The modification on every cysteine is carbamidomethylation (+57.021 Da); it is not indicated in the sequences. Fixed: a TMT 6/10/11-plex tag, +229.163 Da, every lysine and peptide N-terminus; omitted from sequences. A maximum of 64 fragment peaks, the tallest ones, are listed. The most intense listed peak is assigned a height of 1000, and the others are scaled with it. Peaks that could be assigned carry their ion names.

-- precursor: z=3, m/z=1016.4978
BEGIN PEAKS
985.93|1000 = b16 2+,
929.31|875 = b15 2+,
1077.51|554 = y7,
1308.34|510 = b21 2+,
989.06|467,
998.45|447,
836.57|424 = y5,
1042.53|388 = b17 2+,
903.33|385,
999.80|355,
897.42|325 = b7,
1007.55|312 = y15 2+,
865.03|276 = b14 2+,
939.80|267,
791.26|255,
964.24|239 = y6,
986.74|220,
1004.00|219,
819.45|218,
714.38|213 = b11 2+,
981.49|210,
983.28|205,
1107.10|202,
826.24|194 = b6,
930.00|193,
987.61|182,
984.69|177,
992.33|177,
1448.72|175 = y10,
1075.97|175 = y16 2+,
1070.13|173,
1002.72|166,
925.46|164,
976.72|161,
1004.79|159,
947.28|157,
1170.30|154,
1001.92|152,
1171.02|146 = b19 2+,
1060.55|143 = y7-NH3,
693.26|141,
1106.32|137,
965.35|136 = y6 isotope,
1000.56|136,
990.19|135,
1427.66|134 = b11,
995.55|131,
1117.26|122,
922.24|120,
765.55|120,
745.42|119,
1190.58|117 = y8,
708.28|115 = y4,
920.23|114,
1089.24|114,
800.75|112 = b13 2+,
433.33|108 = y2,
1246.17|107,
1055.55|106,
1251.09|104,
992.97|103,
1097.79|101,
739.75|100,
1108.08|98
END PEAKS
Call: NASNPLAHYDDTAEEILQQCDGK
Certainty: 99%
Molecular formula: C123[13C]8H205N33[15N]2O46S
Cleavages seen: 12 of 22
From protein: Cystathionine beta-synthase (Cbs, Q91WT9)
Order taken from the database: N1-L6, Y9-D11, T12-A13, C20-D21, G22-K23

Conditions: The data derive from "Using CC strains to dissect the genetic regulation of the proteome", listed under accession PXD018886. The origin of the sample is Mus musculus. Experimental condition: material: liver; strain: Collaborative Cross inbred strains (mixed); mixed: 10 Collaborative Cross mice of both sexes plus pooled reference channel. Protein cleavage by trypsin. Fragmentation by CID; spectra measured on Orbitrap Fusion Lumos. Expect fragment mass errors of up to 0.5 m/z.